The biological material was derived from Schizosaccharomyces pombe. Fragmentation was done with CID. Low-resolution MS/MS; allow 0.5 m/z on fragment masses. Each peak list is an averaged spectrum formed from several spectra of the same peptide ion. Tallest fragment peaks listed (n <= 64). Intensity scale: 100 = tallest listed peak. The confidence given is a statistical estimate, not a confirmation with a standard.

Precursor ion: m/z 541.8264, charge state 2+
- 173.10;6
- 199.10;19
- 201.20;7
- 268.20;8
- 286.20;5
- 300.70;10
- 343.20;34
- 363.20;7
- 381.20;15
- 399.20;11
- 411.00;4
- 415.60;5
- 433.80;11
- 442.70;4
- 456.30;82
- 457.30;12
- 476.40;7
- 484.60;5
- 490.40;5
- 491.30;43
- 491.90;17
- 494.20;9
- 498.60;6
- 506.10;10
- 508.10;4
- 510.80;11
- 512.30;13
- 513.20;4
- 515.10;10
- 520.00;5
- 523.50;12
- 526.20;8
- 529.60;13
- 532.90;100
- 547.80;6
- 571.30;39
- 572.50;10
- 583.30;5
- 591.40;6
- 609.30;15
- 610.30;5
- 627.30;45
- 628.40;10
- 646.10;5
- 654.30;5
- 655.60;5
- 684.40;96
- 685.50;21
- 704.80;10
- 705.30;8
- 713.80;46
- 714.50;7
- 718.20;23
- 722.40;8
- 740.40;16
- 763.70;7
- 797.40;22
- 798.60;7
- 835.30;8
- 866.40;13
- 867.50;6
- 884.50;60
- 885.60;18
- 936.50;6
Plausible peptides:
1. TPSLIDIPVK [0.99]
Formula: C50H87N11O15 | Intensity explained: 68% | Bond coverage: 8 of 9 | From protein: Serine/threonine-protein phosphatase T (ppt1, O43049) | Position in protein: 198-207 | Protein's organism: Schizosaccharomyces pombe
Fragment ions:
b2 199.10
b3-H2O 268.20
y3 343.20
b4-H2O 381.20
b4 399.20
y8++ 442.70
y4 456.30
y4 isotope 457.30
y9++ 491.30
b5-H2O 494.20
b5 512.30
b5 isotope 513.20
precursor-H2O++ 532.90
y5 571.30
b6-H2O 609.30
b6-H2O isotope 610.30
b6 627.30
b6 isotope 628.40
y6 684.40
y6 isotope 685.50
b7-H2O 722.40
b7 740.40
y7 797.40
y7 isotope 798.60
y8 884.50
y8 isotope 885.60
b9 936.50